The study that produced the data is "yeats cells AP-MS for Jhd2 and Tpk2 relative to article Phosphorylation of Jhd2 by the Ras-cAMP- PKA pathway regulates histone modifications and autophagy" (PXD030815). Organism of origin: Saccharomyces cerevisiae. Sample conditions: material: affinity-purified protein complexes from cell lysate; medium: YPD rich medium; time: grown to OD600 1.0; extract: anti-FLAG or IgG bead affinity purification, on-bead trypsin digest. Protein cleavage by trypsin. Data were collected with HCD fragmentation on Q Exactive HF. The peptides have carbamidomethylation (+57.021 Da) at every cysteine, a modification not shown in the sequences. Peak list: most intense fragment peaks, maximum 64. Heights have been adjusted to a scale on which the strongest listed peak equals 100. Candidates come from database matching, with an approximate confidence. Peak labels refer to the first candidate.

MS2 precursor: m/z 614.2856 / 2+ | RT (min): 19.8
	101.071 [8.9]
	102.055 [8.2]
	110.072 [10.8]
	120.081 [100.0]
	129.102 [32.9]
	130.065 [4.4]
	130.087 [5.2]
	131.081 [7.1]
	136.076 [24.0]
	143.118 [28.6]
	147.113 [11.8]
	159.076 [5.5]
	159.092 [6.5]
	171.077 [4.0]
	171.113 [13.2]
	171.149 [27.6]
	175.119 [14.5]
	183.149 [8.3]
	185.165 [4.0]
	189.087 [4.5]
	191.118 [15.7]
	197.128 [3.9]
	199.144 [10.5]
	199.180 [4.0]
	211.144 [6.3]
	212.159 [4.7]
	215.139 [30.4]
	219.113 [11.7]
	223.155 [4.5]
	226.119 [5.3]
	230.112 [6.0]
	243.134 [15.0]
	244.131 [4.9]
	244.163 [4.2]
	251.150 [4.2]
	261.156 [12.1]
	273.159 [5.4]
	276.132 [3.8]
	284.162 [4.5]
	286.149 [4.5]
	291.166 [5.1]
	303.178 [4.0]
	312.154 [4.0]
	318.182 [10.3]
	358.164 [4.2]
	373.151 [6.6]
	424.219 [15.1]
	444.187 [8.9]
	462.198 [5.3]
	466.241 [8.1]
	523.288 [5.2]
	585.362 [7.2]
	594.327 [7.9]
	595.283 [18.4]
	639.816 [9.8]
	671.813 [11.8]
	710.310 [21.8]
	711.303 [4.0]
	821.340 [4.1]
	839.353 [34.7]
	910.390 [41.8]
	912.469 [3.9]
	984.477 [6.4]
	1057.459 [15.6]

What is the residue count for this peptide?
The peptide is 10 residues long.

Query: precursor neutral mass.
Evaluating 2 × (m/z − 1.00728) gives 1226.557 Da.

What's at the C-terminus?
Arginine, written R.

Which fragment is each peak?
- y_1 +R, 175.119
- y_2 +Q, 303.178
- y_3 +Y, 466.241
- y_4 +E, 595.283
- y_5 +D, 710.310
- y_6 +E, 839.353
- y_7 +A, 910.390
- y_8 +F, 1057.459
- b_2 +GL, 171.113
- b_3 +F, 318.182
- y_2-NH3, 286.149
- y_6-H2O, 821.340
- a_2, 143.118
- internal-FA-CO, 191.118
- internal-FA, 219.113
- immonium Q, 101.071
- immonium E, 102.055
- immonium F, 120.081
- immonium Y, 136.076

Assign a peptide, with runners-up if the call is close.
#1 GLFAEDEYQR: confident, 99%

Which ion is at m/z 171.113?
m/z 171.113 is b_2: the first 2 residues (GL), charge 1+.

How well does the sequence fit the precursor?
The theoretical m/z is 614.2857, which gives an error of -0.1 ppm.

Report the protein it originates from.
RNA polymerase-associated protein RTF1 (RTF1, P53064), residues 331 to 340.